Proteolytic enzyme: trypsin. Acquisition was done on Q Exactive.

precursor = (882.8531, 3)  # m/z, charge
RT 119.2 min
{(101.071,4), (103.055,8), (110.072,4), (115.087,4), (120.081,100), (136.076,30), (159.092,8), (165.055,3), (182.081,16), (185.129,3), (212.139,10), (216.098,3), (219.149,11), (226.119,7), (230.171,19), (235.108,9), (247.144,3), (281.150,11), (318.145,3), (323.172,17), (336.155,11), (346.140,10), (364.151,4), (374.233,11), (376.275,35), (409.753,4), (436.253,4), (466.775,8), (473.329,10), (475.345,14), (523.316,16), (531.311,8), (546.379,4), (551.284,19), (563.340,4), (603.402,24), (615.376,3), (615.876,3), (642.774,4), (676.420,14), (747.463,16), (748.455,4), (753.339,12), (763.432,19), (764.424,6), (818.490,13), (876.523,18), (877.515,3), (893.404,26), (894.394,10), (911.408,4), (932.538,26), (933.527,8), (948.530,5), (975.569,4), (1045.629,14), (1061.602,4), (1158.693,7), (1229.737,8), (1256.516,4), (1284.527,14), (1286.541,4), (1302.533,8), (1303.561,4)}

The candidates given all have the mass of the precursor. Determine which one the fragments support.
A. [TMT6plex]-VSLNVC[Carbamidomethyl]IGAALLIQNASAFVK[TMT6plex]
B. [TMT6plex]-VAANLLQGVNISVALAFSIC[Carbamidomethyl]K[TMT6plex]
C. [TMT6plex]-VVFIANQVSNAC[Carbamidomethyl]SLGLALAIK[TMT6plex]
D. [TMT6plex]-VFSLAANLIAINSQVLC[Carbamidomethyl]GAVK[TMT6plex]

Candidate D, [TMT6plex]-VFSLAANLIAINSQVLC[Carbamidomethyl]GAVK[TMT6plex].

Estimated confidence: 99%
Ions assigned: 120.081 -> F immonium | 376.275 -> y(1) | 932.538 -> b(7) | 603.402 -> y(4) | 230.171 -> whole tag | 763.432 -> y(5) | 876.523 -> y(6) | 747.463 -> b(5) | 475.345 -> y(2) | 1045.629 -> b(8) | 676.420 -> b(4) | 818.490 -> b(6) | 235.108 -> int FS | 1229.737 -> b(10) | 1158.693 -> b(9) | 975.569 -> y(7) | 101.071 -> Q immonium | 563.340 -> b(3) | 546.379 -> y(3) | 185.129 -> int LA | 216.098 -> int SQ